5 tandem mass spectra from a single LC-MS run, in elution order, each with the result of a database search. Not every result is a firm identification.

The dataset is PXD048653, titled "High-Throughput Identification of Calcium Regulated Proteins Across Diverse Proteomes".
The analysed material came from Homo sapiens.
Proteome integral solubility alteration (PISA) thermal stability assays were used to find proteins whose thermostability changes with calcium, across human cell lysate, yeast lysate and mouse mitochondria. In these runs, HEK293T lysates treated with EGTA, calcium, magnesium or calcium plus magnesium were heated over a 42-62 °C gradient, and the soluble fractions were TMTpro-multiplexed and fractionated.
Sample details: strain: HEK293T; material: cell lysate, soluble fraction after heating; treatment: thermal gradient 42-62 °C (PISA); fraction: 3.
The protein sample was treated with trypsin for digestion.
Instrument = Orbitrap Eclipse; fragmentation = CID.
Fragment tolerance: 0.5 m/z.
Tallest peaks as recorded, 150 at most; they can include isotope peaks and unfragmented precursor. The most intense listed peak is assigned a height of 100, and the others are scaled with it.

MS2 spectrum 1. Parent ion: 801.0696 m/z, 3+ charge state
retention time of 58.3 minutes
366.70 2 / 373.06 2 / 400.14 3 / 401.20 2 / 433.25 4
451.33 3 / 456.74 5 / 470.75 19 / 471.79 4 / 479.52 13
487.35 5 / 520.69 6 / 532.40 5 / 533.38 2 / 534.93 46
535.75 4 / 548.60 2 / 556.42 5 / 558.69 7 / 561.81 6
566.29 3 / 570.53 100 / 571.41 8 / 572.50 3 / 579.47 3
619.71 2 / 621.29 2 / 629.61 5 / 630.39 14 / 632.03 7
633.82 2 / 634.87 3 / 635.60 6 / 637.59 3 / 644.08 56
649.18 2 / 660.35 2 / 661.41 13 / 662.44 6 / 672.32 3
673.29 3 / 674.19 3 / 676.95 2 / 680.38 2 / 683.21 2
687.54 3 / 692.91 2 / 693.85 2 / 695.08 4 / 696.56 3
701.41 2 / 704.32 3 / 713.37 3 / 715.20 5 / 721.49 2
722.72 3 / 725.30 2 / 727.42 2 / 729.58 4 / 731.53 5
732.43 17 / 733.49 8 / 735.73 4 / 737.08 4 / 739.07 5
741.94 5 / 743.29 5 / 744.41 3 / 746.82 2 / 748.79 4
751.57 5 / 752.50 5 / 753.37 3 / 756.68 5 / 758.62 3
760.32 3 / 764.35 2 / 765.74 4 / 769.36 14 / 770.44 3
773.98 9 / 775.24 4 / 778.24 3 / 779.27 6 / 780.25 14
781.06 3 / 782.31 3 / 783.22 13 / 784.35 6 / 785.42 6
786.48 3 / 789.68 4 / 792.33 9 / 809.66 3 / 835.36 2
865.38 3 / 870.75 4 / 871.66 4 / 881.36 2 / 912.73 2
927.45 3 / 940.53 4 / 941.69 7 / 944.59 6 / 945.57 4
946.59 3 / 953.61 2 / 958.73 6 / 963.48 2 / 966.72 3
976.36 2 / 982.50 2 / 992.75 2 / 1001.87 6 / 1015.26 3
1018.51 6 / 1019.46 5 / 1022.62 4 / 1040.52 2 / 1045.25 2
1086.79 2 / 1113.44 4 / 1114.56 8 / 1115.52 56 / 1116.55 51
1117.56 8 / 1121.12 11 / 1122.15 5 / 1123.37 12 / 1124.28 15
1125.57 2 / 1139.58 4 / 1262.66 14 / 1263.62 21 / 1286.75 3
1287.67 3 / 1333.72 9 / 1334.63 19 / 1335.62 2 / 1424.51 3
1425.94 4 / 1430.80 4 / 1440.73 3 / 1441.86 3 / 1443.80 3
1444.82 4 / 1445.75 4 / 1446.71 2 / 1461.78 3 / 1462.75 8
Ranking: {"[+304.2071]-GAVEAAHQAFPGW[+31.9898]AGQSPGAR": "85%"}
Calculated monoisotopic mass: 2400.1895 Da | Backbone bonds with an ion: 12 of 20 | Protein: Aldehyde dehydrogenase family 16 member A1 (ALDH16A1, Q8IZ83)
Interpreted peaks:
433.25,b2
470.75,b7(2+)
487.35,y5
532.40,b3
533.38,b3 iso1
534.93,b8(2+)
570.53,b9(2+)
644.08,b10(2+)
661.41,b4
662.44,b4 iso1
672.32,y7
732.43,b5
733.49,b5 iso1
940.53,b7
1018.51,y10
1019.46,y10 iso1
1115.52,y11
1139.58,b9
1262.66,y12
1286.75,b10
1287.67,b10 iso1
1333.72,y13
1440.73,b12
1441.86,b12 iso1
1461.78,y14

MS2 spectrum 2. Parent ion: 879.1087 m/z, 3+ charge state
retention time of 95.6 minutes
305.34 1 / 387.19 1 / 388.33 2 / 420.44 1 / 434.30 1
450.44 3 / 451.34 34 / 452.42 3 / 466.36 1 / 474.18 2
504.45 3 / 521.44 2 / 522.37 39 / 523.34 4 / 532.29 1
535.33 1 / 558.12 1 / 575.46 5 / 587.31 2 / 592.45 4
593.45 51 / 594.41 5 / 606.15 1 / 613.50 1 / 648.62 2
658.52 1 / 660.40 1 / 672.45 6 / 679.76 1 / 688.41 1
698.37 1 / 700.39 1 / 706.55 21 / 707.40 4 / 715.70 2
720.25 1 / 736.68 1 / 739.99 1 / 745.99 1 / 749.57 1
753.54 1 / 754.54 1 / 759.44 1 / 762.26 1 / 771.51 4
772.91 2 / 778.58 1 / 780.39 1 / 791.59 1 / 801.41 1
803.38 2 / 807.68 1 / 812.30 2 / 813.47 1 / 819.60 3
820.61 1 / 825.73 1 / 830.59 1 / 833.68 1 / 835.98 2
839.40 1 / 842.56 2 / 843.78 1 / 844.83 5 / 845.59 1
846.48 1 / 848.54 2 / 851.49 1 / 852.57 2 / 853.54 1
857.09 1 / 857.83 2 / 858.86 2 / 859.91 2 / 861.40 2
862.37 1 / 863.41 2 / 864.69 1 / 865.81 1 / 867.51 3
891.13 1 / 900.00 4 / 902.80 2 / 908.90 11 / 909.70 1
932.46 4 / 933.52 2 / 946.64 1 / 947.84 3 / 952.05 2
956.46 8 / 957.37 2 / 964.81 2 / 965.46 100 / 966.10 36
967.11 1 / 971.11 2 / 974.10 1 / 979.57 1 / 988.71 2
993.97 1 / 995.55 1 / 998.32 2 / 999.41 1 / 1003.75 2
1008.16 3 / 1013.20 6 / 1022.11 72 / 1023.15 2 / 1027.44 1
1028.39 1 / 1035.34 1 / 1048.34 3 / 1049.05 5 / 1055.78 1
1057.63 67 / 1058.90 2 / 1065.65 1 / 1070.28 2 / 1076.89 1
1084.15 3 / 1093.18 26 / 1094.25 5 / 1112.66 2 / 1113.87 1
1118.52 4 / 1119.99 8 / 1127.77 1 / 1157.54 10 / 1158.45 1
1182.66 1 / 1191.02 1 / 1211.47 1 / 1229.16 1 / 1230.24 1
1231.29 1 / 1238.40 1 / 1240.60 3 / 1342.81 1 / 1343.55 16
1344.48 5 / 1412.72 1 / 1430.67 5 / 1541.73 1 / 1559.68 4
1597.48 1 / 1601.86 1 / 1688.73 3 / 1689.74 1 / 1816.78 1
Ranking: {"[+304.2071]-DDAN[-17.0265]NDPQWSEEQLIAAK[+304.2071]": "50%", "[+304.2071]-DDANN[-17.0265]DPQWSEEQLIAAK[+304.2071]": "25%"}
Too few site-determining ions to place the modification firmly.
Interpreted peaks, assuming the first:
451.34,y1
452.42,y1 iso1
504.45,y2-18
522.37,y2
523.34,y2 iso1
575.46,y3-18
593.45,y3
594.41,y3 iso1
672.45,b9(2+)
706.55,y4
707.40,y4 iso1
771.51,b11-18(2+)
819.60,y5
820.61,y5 iso1
844.83,b12(2+)
900.00,b13-18(2+)
908.90,b13(2+)
932.46,b6
933.52,b6 iso1
956.46,b14-18(2+)
965.46,b14(2+)
1022.11,b15(2+)
1057.63,b16(2+)
1084.15,b17-18(2+)
1093.18,b17(2+)
1157.54,b8
1158.45,b8 iso1
1343.55,b9
1344.48,b9 iso1
1430.67,b10
1559.68,b11
1688.73,b12
1689.74,b12 iso1

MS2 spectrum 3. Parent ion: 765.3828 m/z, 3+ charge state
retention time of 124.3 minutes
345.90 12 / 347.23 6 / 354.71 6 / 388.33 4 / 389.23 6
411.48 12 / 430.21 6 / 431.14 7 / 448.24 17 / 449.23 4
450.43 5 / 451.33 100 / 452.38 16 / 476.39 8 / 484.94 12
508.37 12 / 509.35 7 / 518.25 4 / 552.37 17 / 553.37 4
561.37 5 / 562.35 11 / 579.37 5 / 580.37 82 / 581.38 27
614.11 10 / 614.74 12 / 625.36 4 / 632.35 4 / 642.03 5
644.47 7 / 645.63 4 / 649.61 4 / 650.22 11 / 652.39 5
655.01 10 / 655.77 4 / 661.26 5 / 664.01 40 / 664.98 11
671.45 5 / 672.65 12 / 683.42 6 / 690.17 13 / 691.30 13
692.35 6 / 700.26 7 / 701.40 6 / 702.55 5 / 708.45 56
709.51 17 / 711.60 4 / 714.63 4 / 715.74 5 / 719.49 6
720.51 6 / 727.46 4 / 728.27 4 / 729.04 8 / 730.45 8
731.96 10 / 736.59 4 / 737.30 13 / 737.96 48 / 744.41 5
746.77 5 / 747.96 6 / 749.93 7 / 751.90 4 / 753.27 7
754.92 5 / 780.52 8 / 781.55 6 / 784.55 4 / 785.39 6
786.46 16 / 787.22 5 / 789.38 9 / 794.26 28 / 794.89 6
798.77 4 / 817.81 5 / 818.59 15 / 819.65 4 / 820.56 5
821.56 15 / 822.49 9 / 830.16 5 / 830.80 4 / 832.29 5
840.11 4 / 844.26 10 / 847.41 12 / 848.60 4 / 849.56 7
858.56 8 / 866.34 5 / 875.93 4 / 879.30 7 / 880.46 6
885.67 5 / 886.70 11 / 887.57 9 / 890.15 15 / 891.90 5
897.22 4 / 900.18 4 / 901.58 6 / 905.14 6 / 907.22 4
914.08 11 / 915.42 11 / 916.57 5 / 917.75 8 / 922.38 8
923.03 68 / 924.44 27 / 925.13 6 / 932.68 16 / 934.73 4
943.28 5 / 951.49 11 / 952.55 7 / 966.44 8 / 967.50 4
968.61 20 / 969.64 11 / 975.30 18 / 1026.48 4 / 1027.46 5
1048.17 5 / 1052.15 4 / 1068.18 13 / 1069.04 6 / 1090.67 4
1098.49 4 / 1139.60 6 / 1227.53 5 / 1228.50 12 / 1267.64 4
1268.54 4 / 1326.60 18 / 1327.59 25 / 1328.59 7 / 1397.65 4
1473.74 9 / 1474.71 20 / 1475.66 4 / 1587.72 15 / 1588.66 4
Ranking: {"QAFTPSSTMM[+15.9949]EVFLQEK[+304.2071]": "90%", "QAFTPSSTM[+15.9949]MEVFLQEK[+304.2071]": "5%"}
Too few site-determining ions to place the modification firmly.
Calculated monoisotopic mass: 2293.1295 Da | Backbone bonds with an ion: 13 of 16 | Protein: Ubiquitin-associated protein 2-like (UBAP2L, Q14157)
Interpreted peaks, assuming the first:
347.23,b3
411.48,y4(2+)
430.21,b4-18
448.24,b4
449.23,b4 iso1
451.33,y1
452.38,y1 iso1
484.94,y5(2+)
562.35,y2-18
580.37,y2
581.38,y2 iso1
614.74,b11(2+)
632.35,b6
655.01,b12-18(2+)
664.01,b12(2+)
672.65,y8(2+)
708.45,y3
709.51,y3 iso1
737.30,b13(2+)
737.96,y9(2+)
821.56,y4
822.49,y4 iso1
922.38,b16(2+)
924.44,y13(2+)
951.49,b9
952.55,b9 iso1
968.61,y5
969.64,y5 iso1
1048.17,y15(2+)
1098.49,b10
1227.53,b11
1326.60,b12
1473.74,b13
1474.71,y9
1475.66,y9 iso1

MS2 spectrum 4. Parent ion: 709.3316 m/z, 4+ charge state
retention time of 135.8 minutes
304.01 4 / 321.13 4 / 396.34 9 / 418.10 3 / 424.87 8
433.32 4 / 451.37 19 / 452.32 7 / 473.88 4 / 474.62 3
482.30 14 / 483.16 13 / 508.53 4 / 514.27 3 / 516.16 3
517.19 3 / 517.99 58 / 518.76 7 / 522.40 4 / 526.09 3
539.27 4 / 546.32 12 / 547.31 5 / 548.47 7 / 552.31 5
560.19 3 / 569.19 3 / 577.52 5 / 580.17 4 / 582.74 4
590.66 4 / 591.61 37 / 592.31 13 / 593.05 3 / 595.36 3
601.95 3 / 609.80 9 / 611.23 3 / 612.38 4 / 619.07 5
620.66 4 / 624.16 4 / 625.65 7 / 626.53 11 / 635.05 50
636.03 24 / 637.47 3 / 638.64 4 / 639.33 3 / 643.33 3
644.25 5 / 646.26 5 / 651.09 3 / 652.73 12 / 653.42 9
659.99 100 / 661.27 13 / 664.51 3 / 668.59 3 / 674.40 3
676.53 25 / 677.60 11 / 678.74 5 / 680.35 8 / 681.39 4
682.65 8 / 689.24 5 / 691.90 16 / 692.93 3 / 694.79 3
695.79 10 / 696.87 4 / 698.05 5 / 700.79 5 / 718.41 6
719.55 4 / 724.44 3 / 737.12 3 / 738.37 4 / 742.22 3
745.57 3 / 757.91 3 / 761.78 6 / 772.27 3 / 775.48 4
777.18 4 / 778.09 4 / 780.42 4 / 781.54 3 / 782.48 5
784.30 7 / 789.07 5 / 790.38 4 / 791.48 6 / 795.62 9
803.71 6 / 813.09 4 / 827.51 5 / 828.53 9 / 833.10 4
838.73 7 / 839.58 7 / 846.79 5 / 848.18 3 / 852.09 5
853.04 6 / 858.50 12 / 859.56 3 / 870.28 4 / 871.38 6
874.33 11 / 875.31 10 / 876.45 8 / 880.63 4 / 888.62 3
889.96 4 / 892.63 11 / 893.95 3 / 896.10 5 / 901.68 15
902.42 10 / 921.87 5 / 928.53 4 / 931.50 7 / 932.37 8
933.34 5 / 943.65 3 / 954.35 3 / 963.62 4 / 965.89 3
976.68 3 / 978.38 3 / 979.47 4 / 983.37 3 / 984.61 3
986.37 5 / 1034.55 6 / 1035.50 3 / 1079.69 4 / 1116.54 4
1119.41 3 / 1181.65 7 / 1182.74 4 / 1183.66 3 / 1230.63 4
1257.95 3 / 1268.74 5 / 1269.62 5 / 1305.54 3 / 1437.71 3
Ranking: {"[+304.2071]-GAINMGDAFSPAPAGNQGPPPMMGMN": "99%"}
Calculated monoisotopic mass: 2833.2981 Da | Backbone bonds with an ion: 10 of 25 | Protein: Paraspeckle component 1 (PSPC1, Q8WXF1)
Interpreted peaks:
321.13,y3
396.34,b5(2+)
433.32,b2
482.30,b7(2+)
517.99,b8(2+) or a3
546.32,b3
547.31,b3 iso1
591.61,b9(2+)
635.05,b10(2+)
777.18,y7
791.48,b5
874.33,y8
1034.55,b8
1035.50,b8 iso1
1181.65,b9
1182.74,b9 iso1
1268.74,b10
1269.62,b10 iso1

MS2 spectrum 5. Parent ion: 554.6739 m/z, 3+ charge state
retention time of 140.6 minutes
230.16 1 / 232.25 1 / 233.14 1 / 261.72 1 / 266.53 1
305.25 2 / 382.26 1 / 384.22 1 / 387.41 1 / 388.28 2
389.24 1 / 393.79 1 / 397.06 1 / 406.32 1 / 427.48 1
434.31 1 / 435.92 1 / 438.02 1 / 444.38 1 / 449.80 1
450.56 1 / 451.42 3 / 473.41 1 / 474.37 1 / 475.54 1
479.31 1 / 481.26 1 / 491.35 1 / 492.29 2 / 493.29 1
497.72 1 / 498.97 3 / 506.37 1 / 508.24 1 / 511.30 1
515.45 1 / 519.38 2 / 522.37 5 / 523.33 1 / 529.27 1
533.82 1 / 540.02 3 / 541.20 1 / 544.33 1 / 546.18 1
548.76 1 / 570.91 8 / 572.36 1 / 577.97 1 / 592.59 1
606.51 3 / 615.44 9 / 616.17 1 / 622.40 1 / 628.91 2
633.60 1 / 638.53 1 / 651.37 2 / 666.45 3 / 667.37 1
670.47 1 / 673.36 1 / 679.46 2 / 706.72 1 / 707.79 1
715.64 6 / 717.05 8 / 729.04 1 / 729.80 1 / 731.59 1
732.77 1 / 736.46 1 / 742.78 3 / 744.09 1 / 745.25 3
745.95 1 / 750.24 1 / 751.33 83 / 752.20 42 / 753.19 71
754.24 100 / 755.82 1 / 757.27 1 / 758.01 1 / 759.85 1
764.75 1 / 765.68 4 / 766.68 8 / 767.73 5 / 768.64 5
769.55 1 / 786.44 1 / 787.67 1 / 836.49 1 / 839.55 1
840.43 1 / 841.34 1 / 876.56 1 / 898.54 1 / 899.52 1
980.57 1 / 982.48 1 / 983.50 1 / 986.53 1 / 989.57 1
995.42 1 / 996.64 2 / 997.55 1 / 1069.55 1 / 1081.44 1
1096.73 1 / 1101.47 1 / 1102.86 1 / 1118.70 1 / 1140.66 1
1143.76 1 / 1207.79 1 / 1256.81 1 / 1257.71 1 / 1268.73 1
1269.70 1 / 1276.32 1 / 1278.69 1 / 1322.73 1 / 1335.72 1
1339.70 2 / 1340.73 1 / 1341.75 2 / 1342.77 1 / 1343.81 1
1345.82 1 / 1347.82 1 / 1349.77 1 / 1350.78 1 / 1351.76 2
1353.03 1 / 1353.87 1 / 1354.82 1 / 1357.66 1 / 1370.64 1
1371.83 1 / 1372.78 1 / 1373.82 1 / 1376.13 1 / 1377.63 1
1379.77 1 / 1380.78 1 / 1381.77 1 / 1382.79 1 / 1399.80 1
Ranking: {"[+304.2071]-TLFPLIEAK[+304.2071] with a sodium ion in place of a proton (+21.982 Da) (unlocalised)": "40%"}
Interpreted peaks:
451.42,y1
498.97,y6(2+)
522.37,y2
523.33,y2 iso1
570.91,b7(2+)
606.51,b8(2+)
628.91,y8(2+)
666.45,b3
667.37,b3 iso1
996.64,y6
997.55,y6 iso1